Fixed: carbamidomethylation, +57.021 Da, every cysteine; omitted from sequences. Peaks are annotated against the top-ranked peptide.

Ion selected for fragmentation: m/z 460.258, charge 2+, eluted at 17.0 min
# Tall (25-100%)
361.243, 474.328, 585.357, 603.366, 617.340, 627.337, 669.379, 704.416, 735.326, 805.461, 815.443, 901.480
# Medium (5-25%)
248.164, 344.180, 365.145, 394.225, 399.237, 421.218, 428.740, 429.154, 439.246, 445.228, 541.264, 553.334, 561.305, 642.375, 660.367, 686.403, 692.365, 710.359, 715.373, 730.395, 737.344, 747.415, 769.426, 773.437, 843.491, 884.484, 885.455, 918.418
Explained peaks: 704.416 is y(6), 603.366 is y(5), 805.461 is y(7), 585.357 is y(5)-H2O, 361.243 is y(3), 474.328 is y(4), 686.403 is y(6)-H2O, 445.228 is internal TTEI, 344.180 is internal TEI, 394.225 is y(7)-H2O^2, 429.154 is b(4)-NH3, 541.264 is b(5)-H2O, 248.164 is y(2)
Putative peptide: NTTEILTK - 99%
Modified residues: none
Molecular formula: C39H70N10O15
Bond coverage: 6 of 7
Order not shown by the fragments: T7-K8

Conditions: The peptides come from proteins digested with trypsin. Which instrument? timsTOF Pro.